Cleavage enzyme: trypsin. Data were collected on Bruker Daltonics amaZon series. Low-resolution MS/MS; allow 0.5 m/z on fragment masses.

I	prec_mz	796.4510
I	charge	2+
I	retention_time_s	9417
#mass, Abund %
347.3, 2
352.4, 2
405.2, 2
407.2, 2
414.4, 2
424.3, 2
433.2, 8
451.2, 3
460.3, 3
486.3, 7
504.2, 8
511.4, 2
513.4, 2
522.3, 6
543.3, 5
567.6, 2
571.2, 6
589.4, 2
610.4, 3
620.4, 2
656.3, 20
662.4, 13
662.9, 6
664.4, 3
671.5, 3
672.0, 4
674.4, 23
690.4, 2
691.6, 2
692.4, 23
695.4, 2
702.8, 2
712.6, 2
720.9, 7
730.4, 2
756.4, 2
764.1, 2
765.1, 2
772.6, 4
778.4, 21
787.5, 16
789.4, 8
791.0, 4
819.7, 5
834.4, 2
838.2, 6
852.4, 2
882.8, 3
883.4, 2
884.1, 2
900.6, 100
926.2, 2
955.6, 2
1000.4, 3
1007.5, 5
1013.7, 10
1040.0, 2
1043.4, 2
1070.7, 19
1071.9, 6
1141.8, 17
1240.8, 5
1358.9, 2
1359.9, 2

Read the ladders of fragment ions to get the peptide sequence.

For precursor m/z 796.4510 and charge 2+: neutral mass 1590.887 Da.

y-ion series, C-terminus onward, starting at 19.018 (water plus a proton):
y(n) 347.3: +328.3 = a gap (residues unknown)
y(n) 460.3: +113.0 = L/I
y(n) 589.4: +129.1 = E
y(n) 690.4: +101.0 = T
y(n) 900.6: +210.2 = possibly L/I + P (order not shown)
y(n) 1013.7: +113.1 = L/I
y(n) 1070.7: +57.0 = G
y(n) 1141.8: +71.1 = A
y(n) 1240.8: +99.0 = V
Taking the last y ion from MH+ leaves 351.1 = a gap (residues unknown)

For the b series, read from the N-terminus and start from a proton (1.007):
b(n) 451.2: +450.2 = a gap (residues unknown)
b(n) 522.3: +71.1 = A
b(n) 692.4: +170.1 = possibly A + V, or G + L/I (order not shown)
b(n) 789.4: +97.0 = P
b(n) 1358.9: +569.5 = a gap (residues unknown)
From the final b ion to the whole peptide (MH+ minus water): 215.0 = possibly K/Q + S, or N + T (order not shown)

From b 789.4, y 690.4 and the neutral mass: 113.1 = L/I
From b 1358.9, y 347.3 and the neutral mass: 113.3 = L/I

Combined: [351.1]VAGLPLTELL[215.0]. These steps give only the mass of each gap. I and L are not distinguished.

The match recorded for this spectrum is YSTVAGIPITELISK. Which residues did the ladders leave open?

- YST: calculated 351.143, observed 351.1
- SK: calculated 215.127, observed 215.0
The peptide's calculated mass is 1590.887 Da.

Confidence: almost certain
Ion assignments:
347.3 → y3+ +ISK
460.3 → y4+ +L
589.4 → y5+ +E
690.4 → y6+ +T
900.6 → y8+ +PI
1013.7 → y9+ +I
1070.7 → y10+ +G
1141.8 → y11+ +A
1240.8 → y12+ +V
671.5 → y13++ +T
451.2 → b4+
522.3 → b5+ +A
692.4 → b7+ +GI
789.4 → b8+ +P
1358.9 → b13+
662.4 → y13-H2O++
433.2 → b4-H2O+
504.2 → b5-H2O+
674.4 → b7-H2O+
664.4 → a7+
787.5 → precursor-H2O++
1071.9 → y10+ M+1
1359.9 → b13+ M+1